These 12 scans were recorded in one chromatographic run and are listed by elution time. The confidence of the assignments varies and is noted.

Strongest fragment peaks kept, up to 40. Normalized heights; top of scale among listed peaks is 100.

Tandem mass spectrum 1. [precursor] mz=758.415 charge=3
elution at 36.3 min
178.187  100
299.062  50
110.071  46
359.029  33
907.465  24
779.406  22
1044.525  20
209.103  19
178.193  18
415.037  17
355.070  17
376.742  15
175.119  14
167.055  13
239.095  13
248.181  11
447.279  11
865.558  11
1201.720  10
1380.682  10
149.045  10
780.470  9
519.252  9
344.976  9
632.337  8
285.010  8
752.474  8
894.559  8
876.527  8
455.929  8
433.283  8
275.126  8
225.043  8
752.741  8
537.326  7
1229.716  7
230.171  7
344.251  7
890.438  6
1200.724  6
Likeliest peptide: [+229.1629]-RHTGVIPTHHQFITNER selected as M+1 (confidence 0.99)
Peak annotations: Imm-H at 110.071; y1 at 175.119; whole tag at 230.171; b6++ at 447.279; y4 at 519.252; b8-H2O++ at 537.326; y5 at 632.337; a5 at 752.474; y6 at 779.406; b5 at 780.470; b6-NH3 at 876.527; y7-NH3 at 890.438; y7 at 907.465; y8 at 1044.525

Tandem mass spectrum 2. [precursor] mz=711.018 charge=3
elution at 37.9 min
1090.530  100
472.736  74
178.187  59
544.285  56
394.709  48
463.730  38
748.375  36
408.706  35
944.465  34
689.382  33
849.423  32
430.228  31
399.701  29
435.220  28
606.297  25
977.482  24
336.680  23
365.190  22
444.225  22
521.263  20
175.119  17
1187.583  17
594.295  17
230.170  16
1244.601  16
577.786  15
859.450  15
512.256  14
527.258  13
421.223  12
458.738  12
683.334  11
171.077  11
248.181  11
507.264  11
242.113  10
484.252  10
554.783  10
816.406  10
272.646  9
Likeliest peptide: [+229.1629]-GAQENGTGQATSRN[+0.9840]GHSAR selected as M+2 (confidence 0.40)
Peak annotations: y1 at 175.119; whole tag at 230.170; y7++ at 399.701; y5 at 527.258; b8 at 944.465; b11 at 1244.601

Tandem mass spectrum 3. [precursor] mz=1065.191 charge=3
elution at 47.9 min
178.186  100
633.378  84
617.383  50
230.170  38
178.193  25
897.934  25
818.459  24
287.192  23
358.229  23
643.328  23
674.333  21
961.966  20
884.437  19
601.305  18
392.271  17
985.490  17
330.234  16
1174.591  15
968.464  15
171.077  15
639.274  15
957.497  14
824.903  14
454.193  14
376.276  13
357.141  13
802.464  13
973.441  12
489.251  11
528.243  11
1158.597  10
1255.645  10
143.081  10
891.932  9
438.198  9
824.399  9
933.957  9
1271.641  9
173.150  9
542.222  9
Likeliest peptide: [+229.1629]-GAP[+15.9949]GDRGEP[+15.9949]GPP[+15.9949]GPAGFAGP[+15.9949]P[+15.9949]GADGQP[+15.9949]GAK[+229.1629] (confidence 0.30)
Peak annotations: whole tag at 230.170; b1 at 287.192; a2 at 330.234; internal-AP[+15.9949]GD at 357.141; b2 at 358.229; y1 at 376.276; internal-P[+15.9949]GPP[+15.9949]G at 438.198; internal-P[+15.9949]GADGQ at 542.222; y4 at 617.383; b5 at 643.328; b12-H2O++ at 674.333; y6 at 802.464; b16++ at 824.399; b16++ isotope at 824.903; b17++ at 897.934; a8 at 957.497; b19++ at 961.966; b8-NH3 at 968.464; b8 at 985.490; y10 at 1158.597; y11 at 1271.641

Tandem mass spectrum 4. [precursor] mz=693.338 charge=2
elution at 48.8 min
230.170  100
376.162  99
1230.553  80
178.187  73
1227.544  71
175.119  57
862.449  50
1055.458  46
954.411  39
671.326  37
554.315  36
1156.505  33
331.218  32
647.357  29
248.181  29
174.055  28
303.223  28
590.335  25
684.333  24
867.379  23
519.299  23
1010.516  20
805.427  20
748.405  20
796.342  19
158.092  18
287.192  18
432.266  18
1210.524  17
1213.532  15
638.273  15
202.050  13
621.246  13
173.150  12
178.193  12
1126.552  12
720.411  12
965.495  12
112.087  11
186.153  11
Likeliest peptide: [+229.1629]-TTSAGTGGMW[+31.9898]R (confidence 0.90)
Peak annotations: Imm-R-NH3 at 112.087; y1-NH3 at 158.092; y1 at 175.119; whole tag at 230.170; a1 at 303.223; b1 at 331.218; y2-NH3 at 376.162; b2 at 432.266; b3 at 519.299; b4 at 590.335; y5-NH3 at 621.246; y5 at 638.273; b5 at 647.357; prec-H2O++ at 684.333; a6 at 720.411; b6 at 748.405; y7 at 796.342; b7 at 805.427; b8 at 862.449; y8 at 867.379; y9 at 954.411; y10 at 1055.458

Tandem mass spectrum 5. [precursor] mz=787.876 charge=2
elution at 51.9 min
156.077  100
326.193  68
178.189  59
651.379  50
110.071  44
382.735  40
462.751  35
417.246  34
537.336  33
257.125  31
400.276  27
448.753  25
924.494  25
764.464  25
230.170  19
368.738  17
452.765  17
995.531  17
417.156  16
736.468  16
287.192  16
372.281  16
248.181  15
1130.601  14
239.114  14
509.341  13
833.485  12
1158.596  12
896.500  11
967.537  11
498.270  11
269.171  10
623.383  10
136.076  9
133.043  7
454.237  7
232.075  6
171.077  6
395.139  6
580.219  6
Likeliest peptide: [+229.1629]-GLHNLC[+57.0215]AYC[+57.0215]TH (confidence 0.99)
Peak annotations: Imm-H at 110.071; Imm-C(cam) at 133.043; Imm-Y at 136.076; y1 at 156.077; whole tag at 230.170; internal-C[+57.0215]A at 232.075; y2-H2O at 239.114; y2 at 257.125; b1 at 287.192; a2 at 372.281; b5++ at 382.735; internal-C[+57.0215]AY at 395.139; b2 at 400.276; y3 at 417.156; b6-NH3++ at 454.237; b6++ at 462.751; b7++ at 498.270; a3 at 509.341; b3 at 537.336; y4 at 580.219; a4 at 623.383; b4 at 651.379; a5 at 736.468; b5 at 764.464; a6 at 896.500; b6 at 924.494; a7 at 967.537; b7 at 995.531; a8 at 1130.601; b8 at 1158.596

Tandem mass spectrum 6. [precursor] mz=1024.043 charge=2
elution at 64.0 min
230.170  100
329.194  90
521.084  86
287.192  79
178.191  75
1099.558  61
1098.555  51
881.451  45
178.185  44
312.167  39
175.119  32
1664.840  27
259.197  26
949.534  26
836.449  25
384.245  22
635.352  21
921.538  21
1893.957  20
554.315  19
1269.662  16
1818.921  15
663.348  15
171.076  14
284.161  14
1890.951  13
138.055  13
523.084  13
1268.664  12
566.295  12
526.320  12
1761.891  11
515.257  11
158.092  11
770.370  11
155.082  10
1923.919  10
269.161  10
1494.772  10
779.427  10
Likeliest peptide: [+229.1629]-GPP[+15.9949]GPQGLP[+15.9949]GLAGTAGEPGR (confidence 0.40)
Peak annotations: y1-NH3 at 158.092; y1 at 175.119; whole tag at 230.170; a1 at 259.197; internal-GLP[+15.9949] at 284.161; b1 at 287.192; y3-NH3 at 312.167; y3 at 329.194; b2 at 384.245; y5 at 515.257; a4 at 526.320; b4 at 554.315; internal-P[+15.9949]GPQGL at 566.295; b6 at 779.427; b7 at 836.449; a8 at 921.538; b8 at 949.534; y12 at 1098.555; y12 isotope at 1099.558; y14 at 1268.664; y14 isotope at 1269.662

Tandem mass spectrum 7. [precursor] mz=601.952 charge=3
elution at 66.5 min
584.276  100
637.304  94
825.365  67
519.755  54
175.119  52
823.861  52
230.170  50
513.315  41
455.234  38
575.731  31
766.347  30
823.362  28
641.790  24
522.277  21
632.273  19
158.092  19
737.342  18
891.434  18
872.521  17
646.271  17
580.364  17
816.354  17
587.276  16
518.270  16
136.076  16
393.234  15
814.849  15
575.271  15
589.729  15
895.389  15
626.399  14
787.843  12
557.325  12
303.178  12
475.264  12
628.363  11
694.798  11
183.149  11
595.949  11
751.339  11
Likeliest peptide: not identified

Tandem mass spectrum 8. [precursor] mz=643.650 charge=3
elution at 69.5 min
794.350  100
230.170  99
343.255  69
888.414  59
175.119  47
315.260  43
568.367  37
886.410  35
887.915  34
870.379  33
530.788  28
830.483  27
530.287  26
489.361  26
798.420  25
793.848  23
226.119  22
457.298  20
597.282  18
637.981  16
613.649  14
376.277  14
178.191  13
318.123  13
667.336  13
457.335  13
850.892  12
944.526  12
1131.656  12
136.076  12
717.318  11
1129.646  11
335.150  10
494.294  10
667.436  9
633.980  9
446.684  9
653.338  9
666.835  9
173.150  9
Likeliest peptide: [+229.1629]-LPQVSPADSGEYVC[+57.0215]R + a sodium ion in place of a proton (+21.982 Da) (site open) (confidence 0.90)
Peak annotations: Imm-Y at 136.076; y1 at 175.119; whole tag at 230.170; a1 at 315.260; y2-NH3 at 318.123; y2 at 335.150; b1 at 343.255; b3 at 568.367; y4 at 597.282; prec-NH3+++ at 637.981; b4 at 667.436; y14++ at 793.848; y7 at 870.379

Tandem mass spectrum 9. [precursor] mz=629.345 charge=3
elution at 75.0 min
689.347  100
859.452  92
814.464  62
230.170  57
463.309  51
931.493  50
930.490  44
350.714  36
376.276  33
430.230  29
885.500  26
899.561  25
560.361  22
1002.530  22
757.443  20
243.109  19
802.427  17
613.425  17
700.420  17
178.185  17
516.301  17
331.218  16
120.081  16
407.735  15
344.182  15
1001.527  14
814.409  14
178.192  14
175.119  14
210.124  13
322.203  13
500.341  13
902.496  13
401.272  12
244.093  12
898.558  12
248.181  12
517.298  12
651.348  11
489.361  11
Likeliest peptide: [+229.1629]-TWGDLGAAAGGGT[-18.0106]PSK[+229.1629] (confidence 0.90)
Peak annotations: whole tag at 230.170; internal-AGGG at 243.109; y4++ at 322.203; b1 at 331.218; y5++ at 350.714; y1 at 376.276; y7++ at 407.735; y2 at 463.309; b2 at 517.298; y3 at 560.361; b4 at 689.347; y5 at 700.420; y6 at 757.443; b5 at 802.427; y7 at 814.464; b6 at 859.452; y8 at 885.500; a7 at 902.496; b7 at 930.490; b7 isotope at 931.493; b8 at 1001.527

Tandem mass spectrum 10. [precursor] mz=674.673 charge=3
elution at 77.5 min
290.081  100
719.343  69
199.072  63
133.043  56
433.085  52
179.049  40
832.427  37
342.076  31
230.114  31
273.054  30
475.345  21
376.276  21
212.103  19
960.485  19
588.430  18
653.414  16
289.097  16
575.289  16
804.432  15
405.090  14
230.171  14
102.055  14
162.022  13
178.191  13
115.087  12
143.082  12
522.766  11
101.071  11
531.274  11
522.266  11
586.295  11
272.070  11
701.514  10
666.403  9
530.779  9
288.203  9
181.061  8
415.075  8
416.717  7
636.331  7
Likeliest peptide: [+229.1629]-TEDSGLQTQVIAAATQC[+57.0215] (confidence 0.90)
Peak annotations: Imm-Q at 101.071; Imm-E at 102.055; Imm-C(cam) at 133.043; y1 at 179.049; whole tag at 230.171; y2-H2O at 289.097; y2-NH3 at 290.081; b3 at 575.289; b5 at 719.343; a6 at 804.432; b6 at 832.427; b7 at 960.485

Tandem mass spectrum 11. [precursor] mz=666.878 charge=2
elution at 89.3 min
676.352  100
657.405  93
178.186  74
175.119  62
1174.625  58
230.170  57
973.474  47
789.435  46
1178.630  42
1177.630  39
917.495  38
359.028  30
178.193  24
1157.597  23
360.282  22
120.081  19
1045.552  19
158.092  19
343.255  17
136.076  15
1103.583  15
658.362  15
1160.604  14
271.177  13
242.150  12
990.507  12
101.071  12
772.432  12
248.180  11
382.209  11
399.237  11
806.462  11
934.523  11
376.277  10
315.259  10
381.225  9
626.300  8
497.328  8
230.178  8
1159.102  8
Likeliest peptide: [+229.1629]-LW[+31.9898]DLQQLR (confidence 0.90)
Peak annotations: Imm-Q at 101.071; y1-NH3 at 158.092; y1 at 175.119; whole tag at 230.170; internal-LQ at 242.150; y2-NH3 at 271.177; a1 at 315.259; b1 at 343.255; y3-NH3 at 399.237; y5 at 657.405; prec-NH3++ at 658.362; b3 at 676.352; y6 at 772.432; b4 at 789.435; b5 at 917.495; y7-NH3 at 973.474; y7 at 990.507; b6 at 1045.552

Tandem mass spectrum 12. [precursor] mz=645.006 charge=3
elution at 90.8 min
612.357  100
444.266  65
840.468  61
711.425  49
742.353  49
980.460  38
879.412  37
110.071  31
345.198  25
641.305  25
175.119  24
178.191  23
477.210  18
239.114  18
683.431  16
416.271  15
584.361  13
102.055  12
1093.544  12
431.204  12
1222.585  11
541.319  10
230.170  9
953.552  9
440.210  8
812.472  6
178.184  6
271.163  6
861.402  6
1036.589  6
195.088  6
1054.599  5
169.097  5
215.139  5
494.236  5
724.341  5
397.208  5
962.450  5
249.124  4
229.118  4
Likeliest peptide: [+229.1629]-DVPAVEITHTFW[+3.9949]ER (confidence 0.90)
Peak annotations: Imm-E at 102.055; Imm-H at 110.071; internal-PA at 169.097; y1 at 175.119; internal-IT at 215.139; internal-VE at 229.118; whole tag at 230.170; internal-TH at 239.114; internal-TF at 249.124; b1 at 345.198; internal-PAVE at 397.208; a2 at 416.271; y6-H2O++ at 431.204; y6++ at 440.210; b2 at 444.266; y3-NH3 at 477.210; y3 at 494.236; b3 at 541.319; a4 at 584.361; b4 at 612.357; y4 at 641.305; a5 at 683.431; b5 at 711.425; y5-H2O at 724.341; y5 at 742.353; a6 at 812.472; b6 at 840.468; y6-H2O at 861.402; y6 at 879.412; b7 at 953.552; y7-H2O at 962.450; y7 at 980.460; b8-H2O at 1036.589; b8 at 1054.599; y8 at 1093.544; y9 at 1222.585

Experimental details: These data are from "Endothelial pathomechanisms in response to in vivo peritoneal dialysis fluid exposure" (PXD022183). The sample comes from Homo sapiens. The proteins had been digested by trypsin. These are HCD spectra acquired on Q Exactive.